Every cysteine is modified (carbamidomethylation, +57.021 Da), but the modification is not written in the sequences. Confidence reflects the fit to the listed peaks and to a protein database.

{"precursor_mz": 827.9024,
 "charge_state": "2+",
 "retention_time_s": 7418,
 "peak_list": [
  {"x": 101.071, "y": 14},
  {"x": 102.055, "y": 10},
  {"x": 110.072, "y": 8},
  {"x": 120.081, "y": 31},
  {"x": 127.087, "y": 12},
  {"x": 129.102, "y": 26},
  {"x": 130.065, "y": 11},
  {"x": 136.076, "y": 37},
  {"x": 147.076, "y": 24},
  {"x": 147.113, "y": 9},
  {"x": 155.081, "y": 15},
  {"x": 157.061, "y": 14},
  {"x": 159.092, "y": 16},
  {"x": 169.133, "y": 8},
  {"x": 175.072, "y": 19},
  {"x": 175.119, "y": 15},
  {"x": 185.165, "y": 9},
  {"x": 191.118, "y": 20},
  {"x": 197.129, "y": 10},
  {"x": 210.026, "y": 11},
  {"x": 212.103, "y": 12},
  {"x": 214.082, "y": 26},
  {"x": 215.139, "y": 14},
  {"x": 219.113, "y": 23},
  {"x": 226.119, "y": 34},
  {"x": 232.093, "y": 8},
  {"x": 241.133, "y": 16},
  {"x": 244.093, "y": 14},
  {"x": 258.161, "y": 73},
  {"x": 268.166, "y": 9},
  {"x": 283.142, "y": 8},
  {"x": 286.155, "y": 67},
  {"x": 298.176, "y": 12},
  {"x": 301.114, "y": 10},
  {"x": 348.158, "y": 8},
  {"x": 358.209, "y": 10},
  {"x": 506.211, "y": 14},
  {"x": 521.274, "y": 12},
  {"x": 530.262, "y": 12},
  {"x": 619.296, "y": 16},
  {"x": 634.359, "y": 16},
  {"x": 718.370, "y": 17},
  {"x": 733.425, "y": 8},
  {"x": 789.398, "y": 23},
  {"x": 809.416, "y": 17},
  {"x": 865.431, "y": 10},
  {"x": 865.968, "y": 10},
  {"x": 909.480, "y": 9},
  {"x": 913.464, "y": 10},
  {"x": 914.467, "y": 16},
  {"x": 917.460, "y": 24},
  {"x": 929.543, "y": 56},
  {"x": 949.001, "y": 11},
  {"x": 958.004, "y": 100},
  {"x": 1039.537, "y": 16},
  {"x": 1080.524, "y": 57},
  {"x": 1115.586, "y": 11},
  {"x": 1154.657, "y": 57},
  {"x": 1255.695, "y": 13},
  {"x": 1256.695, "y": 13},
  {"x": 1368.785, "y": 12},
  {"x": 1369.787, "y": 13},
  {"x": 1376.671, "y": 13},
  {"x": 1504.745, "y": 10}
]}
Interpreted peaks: y1 +R 175.119 | y4 +CGN 506.211 | y5 +L 619.296 | y6 +V 718.370 | y7 +A 789.398 | y8 +Q 917.460 | y9 +Y 1080.524 | b2 +AF 219.113 | b3 +E 348.158 | a2 191.118 | imm Q 101.071 | imm E 102.055 | imm F 120.081 | imm Y 136.076
Top candidate: AFENIYQAVLCGNR, 99%
PTMs: only the fixed ones
Elemental formula: C72H111N21O22S
Calculated monoisotopic mass: 1653.7933 Da
Matched intensity: 25%
Precursor neutral mass: 1653.790 Da
Residues whose order the peaks leave open: A1-F2, N4-I5, C11-N13

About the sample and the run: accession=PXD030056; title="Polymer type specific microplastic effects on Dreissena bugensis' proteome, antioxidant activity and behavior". Sample source (organism): Dreissena rostriformis bugensis. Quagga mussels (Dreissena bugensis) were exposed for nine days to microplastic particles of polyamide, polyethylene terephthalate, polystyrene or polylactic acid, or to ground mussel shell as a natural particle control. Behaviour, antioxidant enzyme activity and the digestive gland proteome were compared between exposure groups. Sample details: material: digestive gland. Digest: trypsin. The mass spectrometer was Q Exactive HF-X.